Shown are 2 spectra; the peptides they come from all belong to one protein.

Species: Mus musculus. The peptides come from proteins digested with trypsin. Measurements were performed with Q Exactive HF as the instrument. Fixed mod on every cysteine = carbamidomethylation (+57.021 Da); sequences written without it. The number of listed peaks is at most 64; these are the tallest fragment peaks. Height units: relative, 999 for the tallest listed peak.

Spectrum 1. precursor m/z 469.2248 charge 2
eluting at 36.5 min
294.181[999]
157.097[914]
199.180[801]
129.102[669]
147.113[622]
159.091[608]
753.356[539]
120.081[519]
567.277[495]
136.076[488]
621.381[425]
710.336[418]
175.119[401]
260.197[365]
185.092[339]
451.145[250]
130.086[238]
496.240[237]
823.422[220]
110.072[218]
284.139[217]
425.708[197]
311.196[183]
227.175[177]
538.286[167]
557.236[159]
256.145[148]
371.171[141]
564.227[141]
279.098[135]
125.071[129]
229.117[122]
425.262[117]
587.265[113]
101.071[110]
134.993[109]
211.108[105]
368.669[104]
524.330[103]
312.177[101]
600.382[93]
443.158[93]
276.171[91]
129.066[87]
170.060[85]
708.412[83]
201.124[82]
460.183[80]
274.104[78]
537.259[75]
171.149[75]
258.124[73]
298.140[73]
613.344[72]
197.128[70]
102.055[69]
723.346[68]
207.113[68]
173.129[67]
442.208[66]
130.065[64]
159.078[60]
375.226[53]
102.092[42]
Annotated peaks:
| m/z | ion |
|---|---|
| 120.081 | immonium F |
| 129.102 | y1-18 |
| 130.086 | y1-17 |
| 147.113 | y1 |
| 157.097 | a2 |
| 159.078 | internal AS |
| 159.091 | immonium W |
| 185.092 | b2 |
| 258.124 | internal WA |
| 274.104 | internal ASD |
| 276.171 | y2-18 |
| 284.139 | y5^2 |
| 294.181 | y2 |
| 368.669 | y6-17^2 |
| 371.171 | b3 |
| 425.708 | y7^2 |
| 442.208 | b4 |
| 460.183 | internal WASD |
| 496.240 | y4 |
| 557.236 | internal PWASD |
| 567.277 | y5 |
| 753.356 | y6 |
Top hit: SPWASDFK - 0.99
Further peaks fit a co-eluting peptide: ILGDYDIK/2 at m/z 468.76, with b2 227.175, y2 260.197, y3 375.226, y4 538.286, y6 710.336, y7 823.422

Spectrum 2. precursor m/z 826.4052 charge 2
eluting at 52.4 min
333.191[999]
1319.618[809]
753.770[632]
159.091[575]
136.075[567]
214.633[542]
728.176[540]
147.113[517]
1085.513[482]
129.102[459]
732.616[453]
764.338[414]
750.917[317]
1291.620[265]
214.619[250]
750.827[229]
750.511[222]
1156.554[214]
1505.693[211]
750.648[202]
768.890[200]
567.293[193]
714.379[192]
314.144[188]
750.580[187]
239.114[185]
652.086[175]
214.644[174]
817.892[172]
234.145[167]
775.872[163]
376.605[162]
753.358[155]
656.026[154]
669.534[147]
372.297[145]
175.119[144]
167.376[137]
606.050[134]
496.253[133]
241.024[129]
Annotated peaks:
| m/z | ion |
|---|---|
| 129.102 | y1-18 |
| 136.075 | immonium Y |
| 147.113 | y1 |
| 159.091 | immonium W |
| 333.191 | y2 |
| 496.253 | y3 |
| 567.293 | y4 |
| 714.379 | b6 |
| 753.358 | b12^2 |
| 768.890 | y12^2 |
| 817.892 | precursor-17^2 |
| 1085.513 | b9 |
| 1156.554 | b10 |
| 1291.620 | a11 |
| 1319.618 | b11 |
| 1505.693 | b12 |
Top hit: DRDITLQQDAYWK - 0.99

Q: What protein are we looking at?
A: Microtubule-associated protein 1A (Map1a, Q9QYR6).